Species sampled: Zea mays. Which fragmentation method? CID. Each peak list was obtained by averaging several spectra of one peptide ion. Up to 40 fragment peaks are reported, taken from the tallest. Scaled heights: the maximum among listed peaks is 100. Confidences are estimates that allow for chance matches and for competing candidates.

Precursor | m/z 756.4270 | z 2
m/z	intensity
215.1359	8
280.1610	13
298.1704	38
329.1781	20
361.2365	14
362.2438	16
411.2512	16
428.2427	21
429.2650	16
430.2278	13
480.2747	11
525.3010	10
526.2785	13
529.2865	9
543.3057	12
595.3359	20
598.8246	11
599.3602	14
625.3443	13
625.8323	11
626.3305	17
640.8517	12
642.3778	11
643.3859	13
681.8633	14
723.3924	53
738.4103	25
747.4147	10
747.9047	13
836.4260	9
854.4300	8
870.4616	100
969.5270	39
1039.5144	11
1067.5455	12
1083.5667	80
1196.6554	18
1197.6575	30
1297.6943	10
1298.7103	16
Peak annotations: 361.2365 [y3 +TLK], 595.3359 [y5 +AY], 723.3924 [y6 +Q], 870.4616 [y7 +F], 969.5270 [y8 +V], 1083.5667 [y9 +N], 1196.6554 [y10 +L], 598.8246 [y10++], 1297.6943 [y11 +T], 215.1359 [b2 +IT], 429.2650 [b4 +TL], 543.3057 [b5 +N], 642.3778 [b6 +V], 298.1704 [b3-H2O], 411.2512 [b4-H2O], 525.3010 [b5-H2O], 526.2785 [b5-NH3], 625.3443 [b6-NH3], 747.4147 [parent-H2O++], 747.9047 [parent-NH3++], 329.1781 [int TLN], 428.2427 [int TLNV], 430.2278 [int TTLN], 1298.7103 [y11 M+1]
Peptide call: ITTLNVFQAYTLK
Probability correct: 0.99
Alternatives: none
Mods: none; Monoisotopic mass: 1510.8395 Da; Matched intensity: 72%; Bond coverage: 8 of 12; Protein match: Phosphoenolpyruvate carboxylase 1 (PEP1, P04711); Protein positions: 898-910; Residues the ladder does not order: I1-T2, A9-Y10, T11-K13